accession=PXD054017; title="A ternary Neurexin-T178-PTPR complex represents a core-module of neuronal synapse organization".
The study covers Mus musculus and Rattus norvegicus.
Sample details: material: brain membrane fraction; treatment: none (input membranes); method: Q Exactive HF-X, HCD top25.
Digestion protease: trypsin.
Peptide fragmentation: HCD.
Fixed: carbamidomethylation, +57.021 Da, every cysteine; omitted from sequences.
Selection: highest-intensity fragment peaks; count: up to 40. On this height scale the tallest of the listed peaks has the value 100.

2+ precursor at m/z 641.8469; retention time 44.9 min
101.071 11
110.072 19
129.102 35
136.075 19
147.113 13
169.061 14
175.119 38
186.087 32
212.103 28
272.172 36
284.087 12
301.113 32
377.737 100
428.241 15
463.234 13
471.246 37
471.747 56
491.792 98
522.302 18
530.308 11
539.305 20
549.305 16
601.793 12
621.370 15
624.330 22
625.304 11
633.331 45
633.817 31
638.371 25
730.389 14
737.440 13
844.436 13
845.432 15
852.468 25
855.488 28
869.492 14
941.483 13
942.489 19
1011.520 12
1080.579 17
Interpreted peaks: 175.12 (y1), 272.17 (y2), 377.74 (y6^2), 869.49 (y7), 491.79 (y8^2), 549.31 (y9^2), 186.09 (b2), 301.11 (b3), 1011.52 (b9), 539.31 (y4-17), 638.37 (y5-17), 737.44 (y6-17), 852.47 (y7-17), 1080.58 (y9-17), 169.06 (b2-17), 284.09 (b3-17), 633.33 (p-17^2), 101.07 (Imm-Q)
Top hit: GQDLDVVQRPR, 99%
Modifications: none | Elemental formula: C53H91N19O18 | Calculated mass: 1281.6789 Da | Error: +0.2 ppm | Protein match: Plexin-B1 (Plxnb1, Q8CJH3) | Location: 1272-1282 | Organism: Mus musculus | Precursor neutral mass: 1281.679 Da | Residues whose order the peaks leave open: G1-Q2, V6-R9